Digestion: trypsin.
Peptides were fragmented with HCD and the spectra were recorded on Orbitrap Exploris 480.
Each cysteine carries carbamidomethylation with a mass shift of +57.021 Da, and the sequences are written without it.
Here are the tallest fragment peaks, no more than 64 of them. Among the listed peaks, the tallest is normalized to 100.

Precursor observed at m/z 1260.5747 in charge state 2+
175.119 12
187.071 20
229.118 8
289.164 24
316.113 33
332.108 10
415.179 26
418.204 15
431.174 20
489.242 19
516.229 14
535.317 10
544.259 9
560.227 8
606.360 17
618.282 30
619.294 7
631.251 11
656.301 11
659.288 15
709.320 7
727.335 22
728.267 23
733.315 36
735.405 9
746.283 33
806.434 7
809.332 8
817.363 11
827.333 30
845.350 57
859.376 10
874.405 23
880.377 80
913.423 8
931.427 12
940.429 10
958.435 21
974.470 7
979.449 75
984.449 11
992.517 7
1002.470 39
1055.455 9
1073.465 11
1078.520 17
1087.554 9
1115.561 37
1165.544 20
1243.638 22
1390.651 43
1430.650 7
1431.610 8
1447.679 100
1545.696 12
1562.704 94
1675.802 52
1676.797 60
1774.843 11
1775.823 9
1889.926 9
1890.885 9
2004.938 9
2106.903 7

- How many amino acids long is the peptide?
  Its length is 23 residues.

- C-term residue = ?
  The residue is arginine (R).

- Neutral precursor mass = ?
  Mass (neutral) 2519.135 Da, computed as (m/z − 1.00728) × 2.

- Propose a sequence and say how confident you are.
  GEEVTDDVIDGPQSVVFDEAENR
Match confidence: 99%

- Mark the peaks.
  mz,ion
175.119,y1 +R
289.164,y2 +N
418.204,y3 +E
489.242,y4 +A
618.282,y5 +E
733.315,y6 +D
880.377,y7 +F
979.449,y8 +V
1078.520,y9 +V
1165.544,y10 +S
1390.651,y12 +PQ
1447.679,y13 +G
1562.704,y14 +D
1675.802,y15 +I
1774.843,y16 +V
2004.938,y18 +DD
187.071,b2 +GE
316.113,b3 +E
415.179,b4 +V
516.229,b5 +T
631.251,b6 +D
746.283,b7 +D
845.350,b8 +V
958.435,b9 +I
1073.465,b10 +D
1430.650,y13-NH3
1545.696,y14-NH3
728.267,b7-H2O
827.333,b8-H2O
940.429,b9-H2O
1055.455,b10-H2O
229.118,int. EV
332.108,int. TDD
431.174,int. VTDD
1676.797,y15 M+1

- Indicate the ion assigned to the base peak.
  m/z 1447.679, ion y13, the last 13 residues (GPQSVVFDEAENR), charge 1+.